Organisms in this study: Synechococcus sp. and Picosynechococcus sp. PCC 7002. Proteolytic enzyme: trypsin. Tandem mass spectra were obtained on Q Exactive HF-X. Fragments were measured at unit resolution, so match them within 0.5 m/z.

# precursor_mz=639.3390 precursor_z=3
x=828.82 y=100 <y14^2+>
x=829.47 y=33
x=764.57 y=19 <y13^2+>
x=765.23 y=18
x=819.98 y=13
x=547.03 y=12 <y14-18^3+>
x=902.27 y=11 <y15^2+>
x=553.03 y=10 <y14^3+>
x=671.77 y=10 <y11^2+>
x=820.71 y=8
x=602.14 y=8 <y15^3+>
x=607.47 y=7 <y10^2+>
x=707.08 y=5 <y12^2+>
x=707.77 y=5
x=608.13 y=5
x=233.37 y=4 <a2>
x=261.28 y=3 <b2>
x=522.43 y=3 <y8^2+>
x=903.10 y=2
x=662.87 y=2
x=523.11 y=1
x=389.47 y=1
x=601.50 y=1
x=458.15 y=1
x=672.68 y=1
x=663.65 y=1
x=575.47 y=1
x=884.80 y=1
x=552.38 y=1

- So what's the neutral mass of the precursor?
  It is 1914.995 Da, since (m/z − 1.00728) × 3 gives that value.

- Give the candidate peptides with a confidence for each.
  IFQDAQGIELERPFPR
Est. probability: 0.99

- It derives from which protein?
  Aspartate--tRNA(Asp/Asn) ligase (aspS, B1XNY9, Picosynechococcus sp.), residues 263 to 278.

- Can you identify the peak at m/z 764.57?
  You are looking at y13^2+ at m/z 764.57, which corresponds to the last 13 residues (DAQGIELERPFPR), charge 2+.

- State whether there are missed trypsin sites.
  It has none.

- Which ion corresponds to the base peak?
  Peak m/z 828.82 -> y14^2+: the last 14 residues (QDAQGIELERPFPR), charge 2+.